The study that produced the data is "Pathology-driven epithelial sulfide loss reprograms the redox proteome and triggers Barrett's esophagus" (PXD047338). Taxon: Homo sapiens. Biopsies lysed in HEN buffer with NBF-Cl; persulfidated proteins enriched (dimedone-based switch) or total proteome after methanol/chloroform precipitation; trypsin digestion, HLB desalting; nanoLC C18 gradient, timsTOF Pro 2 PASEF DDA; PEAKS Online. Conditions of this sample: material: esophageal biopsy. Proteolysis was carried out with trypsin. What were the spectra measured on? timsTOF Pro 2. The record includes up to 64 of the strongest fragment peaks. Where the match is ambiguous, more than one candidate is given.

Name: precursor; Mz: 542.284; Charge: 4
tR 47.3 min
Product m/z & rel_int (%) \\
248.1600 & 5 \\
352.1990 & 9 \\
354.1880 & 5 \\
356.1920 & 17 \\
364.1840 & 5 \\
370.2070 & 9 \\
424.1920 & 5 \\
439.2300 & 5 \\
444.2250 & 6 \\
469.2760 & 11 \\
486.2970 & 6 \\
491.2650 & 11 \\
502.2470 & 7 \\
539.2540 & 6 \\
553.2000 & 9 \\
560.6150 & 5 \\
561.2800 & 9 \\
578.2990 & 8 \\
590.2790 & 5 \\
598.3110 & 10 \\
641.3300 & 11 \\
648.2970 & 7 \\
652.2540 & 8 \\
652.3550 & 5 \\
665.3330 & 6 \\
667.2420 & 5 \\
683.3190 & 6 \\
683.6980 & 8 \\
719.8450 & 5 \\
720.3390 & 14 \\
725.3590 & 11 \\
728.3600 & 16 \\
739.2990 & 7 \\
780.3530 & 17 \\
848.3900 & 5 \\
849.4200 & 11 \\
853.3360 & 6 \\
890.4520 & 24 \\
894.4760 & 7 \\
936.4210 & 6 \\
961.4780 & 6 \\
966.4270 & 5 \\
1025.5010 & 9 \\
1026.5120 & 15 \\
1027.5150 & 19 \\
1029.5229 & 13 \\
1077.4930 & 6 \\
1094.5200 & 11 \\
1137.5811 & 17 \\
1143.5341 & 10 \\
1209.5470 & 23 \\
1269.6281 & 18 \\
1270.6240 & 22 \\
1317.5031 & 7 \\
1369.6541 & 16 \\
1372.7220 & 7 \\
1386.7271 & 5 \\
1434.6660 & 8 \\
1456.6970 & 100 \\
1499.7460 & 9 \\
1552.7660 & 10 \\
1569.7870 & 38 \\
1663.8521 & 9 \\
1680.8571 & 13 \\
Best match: VQQLQISVDQHGDNLKN[Deamidated]TK
Certainty: tentative
Alternative assignments: VQQLQISVDQHGDN[Deamidated]LKNTK - tentative
Source protein: Keratin, type II cytoskeletal 4 (KRT4, P19013)
Position in protein: 334-352
Species: Homo sapiens
Neutral mass: 2165.107 Da
Peak assignments (first sequence): 248.1600: y2, 356.1920: b3, 370.2070: internal QQL, 469.2760: b4, 719.8450: y13-H2O^2, 720.3390: y13-NH3^2, 849.4200: y15^2, 890.4520: y8, 961.4780: y17-NH3^2, 1025.5010: y18-NH3^2, 1027.5150: y9, 1369.6541: y12, 1456.6970: y13, 1552.7660: y14-NH3, 1569.7870: y14